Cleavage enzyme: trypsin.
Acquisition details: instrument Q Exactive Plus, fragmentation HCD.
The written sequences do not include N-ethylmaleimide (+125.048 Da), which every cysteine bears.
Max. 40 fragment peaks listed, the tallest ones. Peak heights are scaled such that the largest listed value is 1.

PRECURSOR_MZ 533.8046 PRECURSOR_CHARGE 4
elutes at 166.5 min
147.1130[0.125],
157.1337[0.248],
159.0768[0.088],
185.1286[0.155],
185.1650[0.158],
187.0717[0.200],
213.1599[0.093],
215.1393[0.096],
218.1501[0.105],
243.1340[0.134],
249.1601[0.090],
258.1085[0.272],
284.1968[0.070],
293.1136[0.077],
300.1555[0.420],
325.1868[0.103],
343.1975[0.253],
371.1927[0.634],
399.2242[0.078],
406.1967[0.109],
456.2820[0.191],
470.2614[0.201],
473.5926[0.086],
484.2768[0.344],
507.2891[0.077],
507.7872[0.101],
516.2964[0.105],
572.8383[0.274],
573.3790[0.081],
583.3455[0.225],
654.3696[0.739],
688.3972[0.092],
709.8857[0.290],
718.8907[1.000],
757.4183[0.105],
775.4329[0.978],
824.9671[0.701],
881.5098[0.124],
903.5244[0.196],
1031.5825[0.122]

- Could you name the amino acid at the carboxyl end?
  Lysine, K.

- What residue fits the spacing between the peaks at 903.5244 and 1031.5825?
  The two peaks differ by 128.0581; this matches glutamine (Q), residue mass 128.0586.

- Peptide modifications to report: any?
  The answer is no.

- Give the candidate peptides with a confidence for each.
  IADAIVLEYLQSKDKNLAK, very strong

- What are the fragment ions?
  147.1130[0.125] y1,
157.1337[0.248] a2,
159.0768[0.088] internal AD-CO,
185.1286[0.155] b2,
185.1650[0.158] internal IV-CO,
187.0717[0.200] internal AD,
213.1599[0.093] internal IV,
215.1393[0.096] internal LE-CO,
218.1501[0.105] y2,
243.1340[0.134] internal LE,
249.1601[0.090] n/a,
258.1085[0.272] internal ADA,
284.1968[0.070] internal AIV,
293.1136[0.077] internal EY,
300.1555[0.420] b3,
325.1868[0.103] n/a,
343.1975[0.253] a4,
371.1927[0.634] b4,
399.2242[0.078] internal DAIV,
406.1967[0.109] internal LEY,
456.2820[0.191] a5,
470.2614[0.201] n/a,
473.5926[0.086] n/a,
484.2768[0.344] b5,
507.2891[0.077] y9-H2O++,
507.7872[0.101] y9-NH3++,
516.2964[0.105] y9++,
572.8383[0.274] y10++,
573.3790[0.081] n/a,
583.3455[0.225] b6,
654.3696[0.739] y11++,
688.3972[0.092] y6,
709.8857[0.290] y12-H2O++,
718.8907[1.000] y12++,
757.4183[0.105] n/a,
775.4329[0.978] y13++,
824.9671[0.701] y14++,
881.5098[0.124] y15++,
903.5244[0.196] y8,
1031.5825[0.122] y9